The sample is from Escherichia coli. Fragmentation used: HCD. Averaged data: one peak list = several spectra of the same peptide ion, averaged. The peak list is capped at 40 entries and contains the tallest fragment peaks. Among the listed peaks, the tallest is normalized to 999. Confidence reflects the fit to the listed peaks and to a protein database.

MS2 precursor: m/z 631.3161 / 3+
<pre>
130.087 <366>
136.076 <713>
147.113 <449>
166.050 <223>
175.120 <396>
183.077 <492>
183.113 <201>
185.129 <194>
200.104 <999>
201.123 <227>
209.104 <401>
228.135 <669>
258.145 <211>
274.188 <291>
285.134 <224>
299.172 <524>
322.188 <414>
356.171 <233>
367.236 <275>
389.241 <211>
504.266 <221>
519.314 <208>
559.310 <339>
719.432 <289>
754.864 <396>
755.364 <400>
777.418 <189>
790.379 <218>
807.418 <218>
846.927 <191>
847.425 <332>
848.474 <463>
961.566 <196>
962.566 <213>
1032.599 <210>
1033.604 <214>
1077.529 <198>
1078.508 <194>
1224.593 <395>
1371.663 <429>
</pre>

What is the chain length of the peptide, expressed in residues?
Length: 15 residues.

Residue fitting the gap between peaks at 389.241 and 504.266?
Observed difference: 115.025. Matching residue: aspartate (D). Residue mass: 115.027.

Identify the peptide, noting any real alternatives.
AQIAHFFEH[+15.9949]YKDLEK
How sure: confident
Could also be: n/a

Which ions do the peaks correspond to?
130.087 y1-NH3; 136.076 imm Y; 147.113 y1; 183.077 b2-NH3; 185.129 IA internal; 200.104 b2; 209.104 AH internal; 258.145 y2-H2O; 285.134 HF internal; 322.188 IAH internal; 356.171 AHF internal; 389.241 y3; 504.266 y4; 754.864 y11^2; 755.364 y11^2 13C; 777.418 y6-H2O; 790.379 y12^2; 846.927 y13^2; 847.425 y13^2 13C; 1077.529 y8; 1224.593 y9; 1371.663 y10

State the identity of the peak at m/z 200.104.
The peak at m/z 200.104 is the ion b2, which here means the first 2 residues (AQ), charge 1+.

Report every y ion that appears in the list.
y1, y3, y4, y8, y9, y10, y11, y12 and y13.